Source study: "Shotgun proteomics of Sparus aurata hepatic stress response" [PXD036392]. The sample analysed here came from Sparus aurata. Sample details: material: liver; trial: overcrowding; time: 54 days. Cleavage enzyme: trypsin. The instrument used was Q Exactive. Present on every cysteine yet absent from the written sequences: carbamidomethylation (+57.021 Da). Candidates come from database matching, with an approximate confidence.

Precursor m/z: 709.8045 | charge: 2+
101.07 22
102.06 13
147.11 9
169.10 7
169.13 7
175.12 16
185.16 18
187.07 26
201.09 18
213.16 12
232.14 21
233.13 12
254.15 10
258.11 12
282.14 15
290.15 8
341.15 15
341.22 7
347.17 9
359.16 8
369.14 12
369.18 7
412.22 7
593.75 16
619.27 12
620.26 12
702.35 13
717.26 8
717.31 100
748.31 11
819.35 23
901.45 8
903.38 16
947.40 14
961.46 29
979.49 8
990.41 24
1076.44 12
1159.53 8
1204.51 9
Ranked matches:
1. EGLESGEPGTDDGR, near certain, 99%
PTMs: none
Calculated mass: 1417.5957 Da
Explained intensity: 45%
Observed mass: 1417.594 Da
Residues the ladder does not order: E1-G2, L3-E4, G6-E7, G9-D11
Explained peaks: 717.31 -> y7, 187.07 -> b2, 990.41 -> y10, 232.14 -> y2, 175.12 -> y1, 903.38 -> y9, 341.15 -> internal GEPG, 282.14 -> b3-H2O, 102.06 -> a1, 620.26 -> y6, 347.17 -> y3, 359.16 -> y7 2+